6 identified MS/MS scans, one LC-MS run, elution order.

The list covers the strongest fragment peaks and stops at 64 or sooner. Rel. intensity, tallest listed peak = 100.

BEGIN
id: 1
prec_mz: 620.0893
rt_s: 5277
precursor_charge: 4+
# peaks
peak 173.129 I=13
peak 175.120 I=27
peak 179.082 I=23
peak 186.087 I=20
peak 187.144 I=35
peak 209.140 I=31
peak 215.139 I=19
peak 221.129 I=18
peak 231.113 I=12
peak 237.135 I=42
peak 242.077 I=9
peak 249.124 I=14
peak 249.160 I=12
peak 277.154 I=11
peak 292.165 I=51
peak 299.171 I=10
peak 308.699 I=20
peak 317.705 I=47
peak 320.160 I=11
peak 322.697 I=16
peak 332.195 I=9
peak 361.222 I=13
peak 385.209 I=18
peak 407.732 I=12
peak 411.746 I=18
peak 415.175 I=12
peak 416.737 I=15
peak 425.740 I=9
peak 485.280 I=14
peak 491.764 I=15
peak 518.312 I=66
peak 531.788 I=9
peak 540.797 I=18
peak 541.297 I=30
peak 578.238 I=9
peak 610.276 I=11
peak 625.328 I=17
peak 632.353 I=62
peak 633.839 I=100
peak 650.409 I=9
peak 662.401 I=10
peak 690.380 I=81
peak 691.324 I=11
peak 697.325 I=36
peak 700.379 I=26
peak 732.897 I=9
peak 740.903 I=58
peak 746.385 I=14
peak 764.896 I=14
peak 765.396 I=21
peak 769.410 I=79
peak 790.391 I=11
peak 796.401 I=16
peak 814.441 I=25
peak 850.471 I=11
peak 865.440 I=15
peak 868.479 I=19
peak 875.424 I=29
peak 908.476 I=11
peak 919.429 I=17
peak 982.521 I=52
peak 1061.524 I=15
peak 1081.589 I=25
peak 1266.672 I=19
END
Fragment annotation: y1 +R (175.120), y4 +PFV (518.312), y5 +N (632.353), y6 +H (769.410), y6++ (385.209), y7 +V (868.479), y8 +N (982.521), y8++ (491.764), y9 +V (1081.589), y9++ (541.297), y11 +GQ (1266.672), y11++ (633.839), y12++ +L (690.380), y13++ +T (740.903), y14++ +F (814.441), y16++ +ST (908.476), b2 +HV (237.135), b6 (662.401), b8 +ST (850.471), b8++ (425.740), y11-NH3++ (625.328), b6-H2O++ (322.697), b8-H2O++ (416.737), b10-H2O++ (540.797), a2 (209.140), int GQ (186.087), int TL-CO (187.144), int TL (215.139), int TF-CO (221.129), int TF-H2O (231.113), int TF (249.124), int LGQ (299.171)
Candidates:
  HVKPSISTFTLGQVNVHNPFVR, probability 99%
Molecular formula: C113H177N33O30
Precursor mass error: -2.3 ppm
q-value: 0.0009
Source protein: Vitellogenin (NEMVEDRAFT_v1g205229, A7S177)
Position in protein: 957-978
Residues the ladder does not order: H1-V2, K3-I6, S7-T8, G12-Q13, P19-V21

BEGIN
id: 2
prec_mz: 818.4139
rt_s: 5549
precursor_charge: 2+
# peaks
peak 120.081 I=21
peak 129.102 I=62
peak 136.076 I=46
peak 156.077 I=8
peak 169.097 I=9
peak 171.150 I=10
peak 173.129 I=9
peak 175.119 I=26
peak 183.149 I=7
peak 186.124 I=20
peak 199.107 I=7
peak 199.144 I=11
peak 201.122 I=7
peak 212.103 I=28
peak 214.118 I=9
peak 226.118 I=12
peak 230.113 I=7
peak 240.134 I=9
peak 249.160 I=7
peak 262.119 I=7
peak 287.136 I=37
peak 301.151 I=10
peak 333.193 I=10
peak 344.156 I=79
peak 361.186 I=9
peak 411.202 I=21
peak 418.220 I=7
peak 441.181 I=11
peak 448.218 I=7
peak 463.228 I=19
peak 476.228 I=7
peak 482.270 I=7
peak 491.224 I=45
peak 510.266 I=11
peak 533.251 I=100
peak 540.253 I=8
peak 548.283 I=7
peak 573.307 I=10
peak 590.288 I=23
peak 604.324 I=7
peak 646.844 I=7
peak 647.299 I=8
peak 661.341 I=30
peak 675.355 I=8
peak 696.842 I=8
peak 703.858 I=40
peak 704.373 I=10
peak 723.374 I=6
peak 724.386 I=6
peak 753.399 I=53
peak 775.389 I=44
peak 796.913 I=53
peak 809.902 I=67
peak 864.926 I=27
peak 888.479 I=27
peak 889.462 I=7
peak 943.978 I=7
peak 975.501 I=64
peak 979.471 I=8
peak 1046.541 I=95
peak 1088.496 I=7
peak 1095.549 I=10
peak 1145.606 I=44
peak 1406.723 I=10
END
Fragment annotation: y1 +R (175.119), y4 +PC[Carbamidomethyl]T (533.251), y6 +NK (775.389), y7 +L (888.479), y9 +AS (1046.541), y10 +V (1145.606), y10++ (573.307), y11++ +F (646.844), y12++ +G (675.355), y13 +G (1406.723), y13++ (703.858), y14++ +V (753.399), b2 +[Carbamyl]-SV (230.113), b3 +G (287.136), b4 +G (344.156), b5 +F (491.224), b6 +V (590.288), b7 +A (661.341), b10 +SLN (975.501), b2-H2O (212.103), a5 (463.228), precursor-NH3++ (809.902), int SL-CO (173.129), int SL (201.122), int VGG (214.118), int GGF (262.119), int VGGF (361.186), imm F (120.081)
Candidates:
  [Carbamyl]-SVGGFVASLNKPC[Carbamidomethyl]TR, probability 90%
Molecular formula: C69H114N22O22S
Precursor mass error: -4.0 ppm
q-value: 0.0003
Residues the ladder does not order: P12-T14

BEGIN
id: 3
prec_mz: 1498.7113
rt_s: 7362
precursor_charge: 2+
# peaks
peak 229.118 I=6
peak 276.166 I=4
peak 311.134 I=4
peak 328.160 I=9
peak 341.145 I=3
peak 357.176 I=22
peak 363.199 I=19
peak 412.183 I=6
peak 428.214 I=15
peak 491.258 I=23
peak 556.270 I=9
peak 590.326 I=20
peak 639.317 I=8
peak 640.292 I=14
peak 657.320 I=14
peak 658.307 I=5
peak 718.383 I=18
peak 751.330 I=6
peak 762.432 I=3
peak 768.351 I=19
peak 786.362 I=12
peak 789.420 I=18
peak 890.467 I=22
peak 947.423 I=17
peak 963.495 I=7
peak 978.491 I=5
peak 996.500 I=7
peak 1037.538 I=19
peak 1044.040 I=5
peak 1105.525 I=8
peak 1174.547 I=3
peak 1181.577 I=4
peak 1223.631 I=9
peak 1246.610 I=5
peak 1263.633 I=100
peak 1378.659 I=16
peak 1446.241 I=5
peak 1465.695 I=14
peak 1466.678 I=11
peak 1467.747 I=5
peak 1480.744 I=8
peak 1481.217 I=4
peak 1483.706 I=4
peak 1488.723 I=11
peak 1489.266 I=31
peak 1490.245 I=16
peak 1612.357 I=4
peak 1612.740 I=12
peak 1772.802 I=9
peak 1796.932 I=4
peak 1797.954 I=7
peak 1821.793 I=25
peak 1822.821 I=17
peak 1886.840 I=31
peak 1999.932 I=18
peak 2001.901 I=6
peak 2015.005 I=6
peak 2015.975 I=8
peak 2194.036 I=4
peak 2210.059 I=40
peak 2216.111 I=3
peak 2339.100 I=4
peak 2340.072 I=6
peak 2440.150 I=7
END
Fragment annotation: y2 +TR (276.166), y3 +S (363.199), y4 +Q (491.258), y5 +V (590.326), y6 +Q (718.383), y7 +A (789.420), y8 +T (890.467), y9 +F (1037.538), y11 +PE (1263.633), y12 +D (1378.659), y13 +S (1465.695), y15 +C[Carbamidomethyl]F (1772.802), y16 +N (1886.840), y17 +I (1999.932), y19 +PI (2210.059), y19++ (1105.525), y20 +E (2339.100), y21 +T (2440.150), b2 +DL (229.118), b3 +Q (357.176), b4 +A (428.214), b5 +Q (556.270), b6 +T (657.320), b7 +E (786.362), b9 +PI (996.500), b11 +IN (1223.631), y11-NH3 (1246.610), b6-H2O (639.317), b6-NH3 (640.292), b7-H2O (768.351), b9-H2O (978.491), int QAQ (328.160)
Candidates:
  DLQAQTEPIINC[Carbamidomethyl]FSDPEFTAQVQSTR selected as M+1, probability 99%
Molecular formula: C128H199N35O46S
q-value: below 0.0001
Residues the ladder does not order: D1-L2, P8-I9, C12-F13, P16-E17, T25-R26

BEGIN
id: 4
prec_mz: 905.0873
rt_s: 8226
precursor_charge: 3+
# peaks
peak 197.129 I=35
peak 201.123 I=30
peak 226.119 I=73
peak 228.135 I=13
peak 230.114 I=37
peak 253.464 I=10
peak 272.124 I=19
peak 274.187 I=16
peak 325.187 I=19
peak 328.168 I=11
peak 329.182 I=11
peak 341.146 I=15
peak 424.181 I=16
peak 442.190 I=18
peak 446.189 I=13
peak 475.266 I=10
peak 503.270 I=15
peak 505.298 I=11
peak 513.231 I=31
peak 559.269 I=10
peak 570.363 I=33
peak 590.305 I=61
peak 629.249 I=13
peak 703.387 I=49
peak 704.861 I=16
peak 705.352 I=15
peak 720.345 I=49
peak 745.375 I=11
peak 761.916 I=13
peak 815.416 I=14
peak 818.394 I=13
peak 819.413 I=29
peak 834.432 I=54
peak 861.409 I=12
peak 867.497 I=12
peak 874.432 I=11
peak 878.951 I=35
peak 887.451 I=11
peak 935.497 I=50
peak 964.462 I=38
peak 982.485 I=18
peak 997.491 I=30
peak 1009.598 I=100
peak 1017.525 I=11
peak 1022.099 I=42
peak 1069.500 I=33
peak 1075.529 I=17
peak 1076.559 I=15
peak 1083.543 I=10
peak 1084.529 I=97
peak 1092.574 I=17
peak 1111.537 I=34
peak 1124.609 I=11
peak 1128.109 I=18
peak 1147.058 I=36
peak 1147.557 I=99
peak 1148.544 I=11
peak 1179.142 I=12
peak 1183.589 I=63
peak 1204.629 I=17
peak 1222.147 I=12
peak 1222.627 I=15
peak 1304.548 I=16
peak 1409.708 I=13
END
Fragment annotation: y4 (503.270), y5 +S (590.305), y6 +I (703.387), y7 +M (834.432), y8 +Y (997.491), y9 +S (1084.529), y10 +V (1183.589), y12++ +PQ (704.861), b2 +TQ (230.114), b4 +TD (446.189), b5 +I (559.269), b8 +DSL (874.432), b12 (1304.548), int PQV (325.187), int DPQ (341.146)
Candidates:
  TQTDIDSLEADDPQVSYMISAWAR selected as M+1, probability 98%
Molecular formula: C116H178N30O43S
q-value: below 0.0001
Source protein: Importin-5 (NEMVEDRAFT_v1g235624, A7SKV7)
Position in protein: 571-594
Residues the ladder does not order: T1-Q2, T3-D4, D6-L8, E9-D12, P13-Q14, A21-R24

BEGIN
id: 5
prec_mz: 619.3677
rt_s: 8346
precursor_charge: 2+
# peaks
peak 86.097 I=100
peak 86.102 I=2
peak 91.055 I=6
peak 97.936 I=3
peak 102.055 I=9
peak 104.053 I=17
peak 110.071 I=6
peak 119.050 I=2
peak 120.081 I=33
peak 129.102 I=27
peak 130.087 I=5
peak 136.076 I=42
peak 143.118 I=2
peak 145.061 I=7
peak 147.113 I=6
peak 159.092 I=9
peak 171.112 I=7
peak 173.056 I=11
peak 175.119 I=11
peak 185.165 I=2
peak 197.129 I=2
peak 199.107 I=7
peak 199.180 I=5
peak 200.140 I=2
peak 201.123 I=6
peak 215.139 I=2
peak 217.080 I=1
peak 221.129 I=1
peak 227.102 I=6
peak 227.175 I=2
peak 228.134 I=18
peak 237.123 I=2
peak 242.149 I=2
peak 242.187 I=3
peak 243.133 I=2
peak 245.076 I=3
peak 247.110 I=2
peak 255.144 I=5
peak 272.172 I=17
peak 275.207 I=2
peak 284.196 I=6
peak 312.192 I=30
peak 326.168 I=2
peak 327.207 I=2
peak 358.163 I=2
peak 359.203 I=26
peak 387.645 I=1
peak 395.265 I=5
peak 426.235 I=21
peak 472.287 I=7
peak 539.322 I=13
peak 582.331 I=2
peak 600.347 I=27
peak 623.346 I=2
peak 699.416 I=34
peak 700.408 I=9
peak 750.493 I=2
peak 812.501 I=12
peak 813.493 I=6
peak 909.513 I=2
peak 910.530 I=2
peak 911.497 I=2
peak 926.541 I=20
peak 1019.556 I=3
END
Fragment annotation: y1 +R (175.119), y2 +P (272.172), y3 +S (359.203), y4 +I (472.287), y5 +Q (600.347), y6 +V (699.416), y7 +L (812.501), y8 +N (926.541), b2 +[Formyl]-GI (199.107), b3 +L (312.192), b4 +N (426.235), b5 +L (539.322), y2-NH3 (255.144), y5-H2O (582.331), y8-NH3 (909.513), a2 (171.112), a3 (284.196), int IL-CO (199.180), int LN-CO (200.140), int IS (201.123), int IL (227.175), int LN (228.134), int QI (242.149), imm L/I (86.097)
Candidates:
  [Formyl]-GILNLVQISPR, probability 90%
Molecular formula: C55H96N16O16
Precursor mass error: +1.5 ppm
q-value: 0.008
Source protein: Vitellogenin (NEMVEDRAFT_v1g205229, A7S177)
Position in protein: 206-216
Residues the ladder does not order: G1-I2

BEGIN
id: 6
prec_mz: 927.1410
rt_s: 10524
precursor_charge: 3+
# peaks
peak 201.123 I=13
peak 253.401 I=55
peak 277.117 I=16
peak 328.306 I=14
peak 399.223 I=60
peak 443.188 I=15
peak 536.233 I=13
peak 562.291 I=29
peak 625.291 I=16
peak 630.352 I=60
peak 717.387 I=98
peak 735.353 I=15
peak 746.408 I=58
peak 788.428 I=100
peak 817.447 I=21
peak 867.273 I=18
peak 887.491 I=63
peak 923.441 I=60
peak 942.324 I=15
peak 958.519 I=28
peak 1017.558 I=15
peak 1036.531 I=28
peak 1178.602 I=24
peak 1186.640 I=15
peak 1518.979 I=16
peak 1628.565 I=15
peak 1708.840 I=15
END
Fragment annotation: y6 (630.352), y7 +S (717.387), y8 +A (788.428), y9 +V (887.491), y12 +DLA (1186.640), b2 +IS (201.123), int FE (277.117), int DLAV (399.223)
Candidates:
  ISMPDMVSLLFEVEDLAVASPATVSR selected as M+2, probability 90%
Molecular formula: C122H201N29O40S2
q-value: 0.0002
Source protein: Dynein axonemal heavy chain 2 (NEMVEDRAFT_v1g173194, A7SQG6)
Position in protein: 2016-2041
Residues the ladder does not order: I1-S2, M3-E14, D15-A17, P21-R26

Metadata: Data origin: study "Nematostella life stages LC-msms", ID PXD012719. The specimen is from Nematostella vectensis. The digestion used trypsin. The instrument in this experiment was Q Exactive; ions were fragmented by HCD.